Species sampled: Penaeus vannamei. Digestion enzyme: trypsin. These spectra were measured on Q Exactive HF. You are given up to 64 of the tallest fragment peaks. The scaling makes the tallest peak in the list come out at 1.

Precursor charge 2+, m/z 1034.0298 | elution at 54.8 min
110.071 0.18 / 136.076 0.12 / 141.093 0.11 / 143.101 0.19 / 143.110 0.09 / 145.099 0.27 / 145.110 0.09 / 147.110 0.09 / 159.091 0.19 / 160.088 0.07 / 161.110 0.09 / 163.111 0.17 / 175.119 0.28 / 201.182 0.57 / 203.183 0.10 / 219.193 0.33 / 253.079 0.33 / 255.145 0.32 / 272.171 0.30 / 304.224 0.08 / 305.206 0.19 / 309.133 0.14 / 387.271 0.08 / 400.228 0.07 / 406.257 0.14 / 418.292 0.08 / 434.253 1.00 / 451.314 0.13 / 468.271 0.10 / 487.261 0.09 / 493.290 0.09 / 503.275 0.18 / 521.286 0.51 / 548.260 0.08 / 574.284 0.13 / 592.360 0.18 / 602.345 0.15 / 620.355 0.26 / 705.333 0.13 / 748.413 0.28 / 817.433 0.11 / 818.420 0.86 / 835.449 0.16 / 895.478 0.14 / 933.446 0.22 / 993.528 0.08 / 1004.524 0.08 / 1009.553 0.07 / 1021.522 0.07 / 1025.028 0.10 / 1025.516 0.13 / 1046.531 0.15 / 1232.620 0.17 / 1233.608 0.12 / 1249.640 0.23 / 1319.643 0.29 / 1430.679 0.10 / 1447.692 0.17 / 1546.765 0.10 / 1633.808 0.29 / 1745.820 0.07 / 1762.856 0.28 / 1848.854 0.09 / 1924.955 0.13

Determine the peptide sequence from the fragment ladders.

A neutral mass of 2066.045 Da follows from the precursor at m/z 1034.0298 with charge 2+.

Reading the y ions from the C-terminus, with water plus a proton (19.018) as the start:
y1 175.119: +156.101 = R
y2 272.171: +97.052 = P
y3 400.228: +128.057 = Q
y4 487.261: +87.033 = S
y5 574.284: +87.023 = S
y6 705.333: +131.049 = M
y7 818.420: +113.087 = L/I
y8 933.446: +115.026 = D
y9 1046.531: +113.085 = L/I
y10 1232.620: +186.089 = W
y11 1319.643: +87.023 = S
y12 1447.692: +128.049 = Q
y13 1546.765: +99.073 = V
y14 1633.808: +87.043 = S
Beyond the last y ion, up to the whole peptide (MH+): 433.24 = E with the terminal +304.21

Stepping through the b ions from the N-terminus, beginning from a proton (1.007):
b1 434.253: +433.246 = E with the terminal +304.21
b2 521.286: +87.033 = S
b3 620.355: +99.069 = V
b4 748.413: +128.058 = Q
b5 835.449: +87.036 = S
b6 1021.522: +186.073 = W
b8 1249.640: +228.118 = maybe D + L/I, or E + V; order not shown

The peptide matched here is [+304.2054]-ESVQSWLDLMSSQPR; its mass is calculated as 2066.041 Da. Caveat: nothing in these steps tells L from I.

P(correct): 99%
Fragment annotation:
175.12	y1
272.17	y2
400.23	y3
487.26	y4
574.28	y5
705.33	y6
818.42	y7
933.45	y8
1046.53	y9
1232.62	y10
1319.64	y11
1447.69	y12
1546.77	y13
1633.81	y14
434.25	b1
521.29	b2
620.36	b3
748.41	b4
835.45	b5
1021.52	b6
1249.64	b8
255.15	y2-NH3
1430.68	y12-NH3
503.28	b2-H2O
602.35	b3-H2O
817.43	b5-H2O
406.26	a1
493.29	a2
592.36	a3
993.53	a6
1025.03	prec-H2O++
1025.52	prec-NH3++
159.09	imm. W